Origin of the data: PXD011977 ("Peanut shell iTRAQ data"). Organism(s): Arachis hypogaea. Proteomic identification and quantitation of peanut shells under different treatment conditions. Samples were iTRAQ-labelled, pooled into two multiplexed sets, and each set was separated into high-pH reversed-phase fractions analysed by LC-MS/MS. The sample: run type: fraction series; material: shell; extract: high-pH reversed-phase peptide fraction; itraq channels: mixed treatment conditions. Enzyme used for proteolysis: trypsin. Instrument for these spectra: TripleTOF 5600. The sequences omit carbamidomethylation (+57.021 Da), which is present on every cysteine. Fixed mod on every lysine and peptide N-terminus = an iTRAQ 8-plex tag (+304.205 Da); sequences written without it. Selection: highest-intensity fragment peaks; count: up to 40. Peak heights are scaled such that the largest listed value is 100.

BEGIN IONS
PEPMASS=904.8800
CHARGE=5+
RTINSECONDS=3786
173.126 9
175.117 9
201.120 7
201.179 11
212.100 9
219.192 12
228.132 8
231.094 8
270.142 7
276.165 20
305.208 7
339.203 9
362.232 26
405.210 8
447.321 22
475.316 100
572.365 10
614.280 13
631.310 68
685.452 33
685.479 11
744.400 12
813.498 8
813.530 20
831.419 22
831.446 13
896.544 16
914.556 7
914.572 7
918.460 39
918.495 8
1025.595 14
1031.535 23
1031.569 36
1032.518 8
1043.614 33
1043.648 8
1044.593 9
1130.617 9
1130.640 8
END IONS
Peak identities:
| m/z | ion |
|---|---|
| 175.117 | y1 |
| 276.165 | y2 |
| 405.210 | y3 |
| 631.310 | y5 |
| 744.400 | y6 |
| 831.419 | y7 |
| 918.460 | y8 |
| 1031.535 | y9 |
| 1130.617 | y10 |
| 362.232 | b1 |
| 475.316 | b2 |
| 572.365 | b3 |
| 685.452 | b4 |
| 813.498 | b5 |
| 914.556 | b6 |
| 1043.614 | b7 |
| 614.280 | y5-NH3 |
| 896.544 | b6-H2O |
| 1025.595 | b7-H2O |
| 447.321 | a2 |
| 228.132 | internal LN |
| 339.203 | internal PIQ |
Best hit: GLPIQTEIASLQSSLEDTDKDSILNLVLSSLPEETR [90%]
Modifications: only the fixed ones | Monoisotopic mass: 4519.4370 Da | Precursor error: -16.2 ppm | Cleavages seen: 16 of 35 | Measured neutral mass: 4519.364 Da | Stretches of unproven order: I8-L26, P32-E33